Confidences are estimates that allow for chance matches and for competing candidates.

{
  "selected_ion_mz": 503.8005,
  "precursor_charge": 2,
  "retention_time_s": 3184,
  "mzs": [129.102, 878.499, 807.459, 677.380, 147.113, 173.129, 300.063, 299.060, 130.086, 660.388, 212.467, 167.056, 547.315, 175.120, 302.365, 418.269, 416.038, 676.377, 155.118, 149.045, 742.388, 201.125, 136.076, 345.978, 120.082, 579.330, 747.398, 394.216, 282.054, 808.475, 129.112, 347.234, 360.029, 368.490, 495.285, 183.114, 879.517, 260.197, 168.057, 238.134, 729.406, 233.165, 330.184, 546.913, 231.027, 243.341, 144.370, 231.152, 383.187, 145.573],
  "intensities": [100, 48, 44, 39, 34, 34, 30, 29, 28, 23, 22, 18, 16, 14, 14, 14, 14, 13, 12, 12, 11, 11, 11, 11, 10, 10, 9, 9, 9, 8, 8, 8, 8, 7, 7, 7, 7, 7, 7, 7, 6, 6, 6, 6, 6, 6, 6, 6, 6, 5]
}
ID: KAFLEASIK - 0.99
Modified residues: none
Elemental formula: C47H79N11O13
Calculated monoisotopic mass: 1005.5859 Da
Protein: Mitochondrial 2-methylisocitrate lyase ICL2 (ICL2, Q12031)
Organism: Saccharomyces cerevisiae
Fragment ions: 129.102 -> y1-H2O, 878.499 -> y8, 807.459 -> y7, 147.113 -> y1, 130.086 -> y1-NH3, 660.388 -> y6, 547.315 -> y5, 418.269 -> y4, 201.125 -> y4-NH3++, 120.082 -> imm F, 747.398 -> b7, 347.234 -> y3, 495.285 -> prec-NH3++, 183.114 -> b2-NH3, 260.197 -> y2, 729.406 -> b7-H2O, 330.184 -> b3-NH3

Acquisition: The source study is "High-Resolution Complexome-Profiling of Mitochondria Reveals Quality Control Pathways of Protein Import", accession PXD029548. Species: Saccharomyces cerevisiae. Proteolytic enzyme: trypsin. For these measurements the instrument was Orbitrap Exploris 480.